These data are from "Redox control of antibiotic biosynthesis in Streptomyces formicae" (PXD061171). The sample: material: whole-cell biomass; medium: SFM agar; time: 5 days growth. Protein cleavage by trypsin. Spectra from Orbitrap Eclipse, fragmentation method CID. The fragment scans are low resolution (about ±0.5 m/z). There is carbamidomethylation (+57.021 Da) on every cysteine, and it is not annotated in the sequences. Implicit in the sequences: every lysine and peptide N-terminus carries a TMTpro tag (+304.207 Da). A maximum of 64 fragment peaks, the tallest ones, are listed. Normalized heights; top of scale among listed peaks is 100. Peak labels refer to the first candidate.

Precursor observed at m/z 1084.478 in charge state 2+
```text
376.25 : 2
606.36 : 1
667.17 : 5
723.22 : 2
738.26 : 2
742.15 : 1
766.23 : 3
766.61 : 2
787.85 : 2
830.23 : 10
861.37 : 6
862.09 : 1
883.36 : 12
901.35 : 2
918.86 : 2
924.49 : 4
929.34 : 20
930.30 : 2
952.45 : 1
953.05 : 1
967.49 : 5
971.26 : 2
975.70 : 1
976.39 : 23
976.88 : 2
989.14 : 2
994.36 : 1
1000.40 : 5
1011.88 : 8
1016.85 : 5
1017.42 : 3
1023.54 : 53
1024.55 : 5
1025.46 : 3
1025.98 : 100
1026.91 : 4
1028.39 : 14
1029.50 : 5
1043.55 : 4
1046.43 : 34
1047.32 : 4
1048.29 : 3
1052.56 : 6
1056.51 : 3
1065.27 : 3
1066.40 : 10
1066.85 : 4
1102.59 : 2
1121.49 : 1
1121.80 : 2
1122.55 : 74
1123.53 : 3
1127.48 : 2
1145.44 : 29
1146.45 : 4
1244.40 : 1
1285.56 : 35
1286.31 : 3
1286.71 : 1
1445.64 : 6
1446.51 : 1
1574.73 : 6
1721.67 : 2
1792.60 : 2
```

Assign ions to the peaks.
b1 = 376.25; y6 = 723.22; y7 = 883.36; b6 = 924.49; b7 = 1023.54; b7 isotope = 1024.55; y8-H2O = 1028.39; y8-H2O isotope = 1029.50; y8 = 1046.43; y8 isotope = 1047.32; b8 = 1122.55; b8 isotope = 1123.53; y9-H2O = 1127.48; y9 = 1145.44; y9 isotope = 1146.45; b9 = 1285.56; b10 = 1445.64; b10 isotope = 1446.51; b11 = 1574.73; b12 = 1721.67; y15 = 1792.60

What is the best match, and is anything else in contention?
AGDDCTVVYCEFDDVV
Est. probability: 0.99

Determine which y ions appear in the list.
y6, y7, y8, y9 and y15.